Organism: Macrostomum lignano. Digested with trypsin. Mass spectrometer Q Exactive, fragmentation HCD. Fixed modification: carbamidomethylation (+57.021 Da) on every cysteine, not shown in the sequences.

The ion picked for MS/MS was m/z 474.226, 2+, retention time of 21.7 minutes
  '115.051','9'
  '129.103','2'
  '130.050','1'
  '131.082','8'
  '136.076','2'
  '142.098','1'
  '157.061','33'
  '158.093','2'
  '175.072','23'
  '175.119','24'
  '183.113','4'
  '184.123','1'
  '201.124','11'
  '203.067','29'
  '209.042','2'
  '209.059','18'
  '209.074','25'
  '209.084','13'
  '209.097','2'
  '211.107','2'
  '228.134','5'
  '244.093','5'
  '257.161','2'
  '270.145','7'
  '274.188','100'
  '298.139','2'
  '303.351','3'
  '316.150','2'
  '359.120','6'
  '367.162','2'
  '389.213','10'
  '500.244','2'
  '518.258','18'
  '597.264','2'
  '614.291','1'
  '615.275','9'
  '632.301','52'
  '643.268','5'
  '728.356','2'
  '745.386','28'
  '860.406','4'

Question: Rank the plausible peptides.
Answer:
1. SDLNEDVR - 99%

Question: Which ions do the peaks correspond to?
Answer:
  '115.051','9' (?)
  '129.103','2' (?)
  '130.050','1' (?)
  '131.082','8' (?)
  '136.076','2' (?)
  '142.098','1' (?)
  '157.061','33' (?)
  '158.093','2' (y1-NH3)
  '175.072','23' (a2)
  '175.119','24' (y1)
  '183.113','4' (?)
  '184.123','1' (?)
  '201.124','11' (?)
  '203.067','29' (b2)
  '209.042','2' (?)
  '209.059','18' (?)
  '209.074','25' (?)
  '209.084','13' (?)
  '209.097','2' (?)
  '211.107','2' (?)
  '228.134','5' (int LN)
  '244.093','5' (int NE)
  '257.161','2' (y2-NH3)
  '270.145','7' (?)
  '274.188','100' (y2)
  '298.139','2' (b3-H2O)
  '303.351','3' (?)
  '316.150','2' (b3)
  '359.120','6' (int NED)
  '367.162','2' (?)
  '389.213','10' (y3)
  '500.244','2' (y4-H2O)
  '518.258','18' (y4)
  '597.264','2' (?)
  '614.291','1' (y5-H2O)
  '615.275','9' (y5-NH3)
  '632.301','52' (y5)
  '643.268','5' (?)
  '728.356','2' (y6-NH3)
  '745.386','28' (y6)
  '860.406','4' (y7)

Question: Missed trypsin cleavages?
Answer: No.

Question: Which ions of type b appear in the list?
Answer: b2 and b3.

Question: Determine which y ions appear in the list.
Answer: y1, y2, y3, y4, y5, y6 and y7.